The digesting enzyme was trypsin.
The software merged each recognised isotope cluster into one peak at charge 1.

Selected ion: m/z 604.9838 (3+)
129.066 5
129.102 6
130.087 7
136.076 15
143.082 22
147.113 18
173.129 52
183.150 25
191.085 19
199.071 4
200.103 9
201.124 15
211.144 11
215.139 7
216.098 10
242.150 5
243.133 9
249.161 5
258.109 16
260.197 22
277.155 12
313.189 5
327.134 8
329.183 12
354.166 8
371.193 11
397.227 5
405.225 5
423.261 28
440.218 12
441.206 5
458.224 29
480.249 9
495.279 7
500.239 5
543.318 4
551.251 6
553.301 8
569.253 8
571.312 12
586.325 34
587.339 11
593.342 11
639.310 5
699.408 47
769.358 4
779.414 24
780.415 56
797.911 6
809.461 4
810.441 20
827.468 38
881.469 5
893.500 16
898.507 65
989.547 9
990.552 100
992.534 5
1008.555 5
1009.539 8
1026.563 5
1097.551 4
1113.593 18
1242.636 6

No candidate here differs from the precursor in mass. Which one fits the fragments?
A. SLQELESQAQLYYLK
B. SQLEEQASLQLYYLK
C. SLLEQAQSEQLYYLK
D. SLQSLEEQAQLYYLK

SLQELESQAQLYYLK, option A. Series b and y, matched ions: 14 for A, 9 for B, 9 for C and 10 for D.

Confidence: 99%
Peak identities: 129.102 (y1-H2O) | 130.087 (y1-NH3) | 136.076 (imm. Y) | 147.113 (y1) | 173.129 (a2) | 200.103 (internal-QA) | 201.124 (b2) | 215.139 (internal-EL-CO) | 216.098 (internal-SQ) | 242.150 (internal-LQ) | 243.133 (internal-EL) | 249.161 (internal-LY-CO) | 258.109 (internal-QE) | 260.197 (y2) | 277.155 (internal-LY) | 313.189 (internal-AQL) | 327.134 (internal-YY) | 329.183 (b3) | 371.193 (internal-LQE) | 423.261 (y3) | 440.218 (b4-H2O) | 458.224 (b4) | 500.239 (internal-QELE) | 543.318 (a5) | 553.301 (b5-H2O) | 571.312 (b5) | 586.325 (y4) | 699.408 (y5) | 797.911 (y13-H2O^2+) | 810.441 (y6-NH3) | 827.468 (y6) | 898.507 (y7) | 1009.539 (y8-NH3) | 1026.563 (y8) | 1113.593 (y9) | 1242.636 (y10)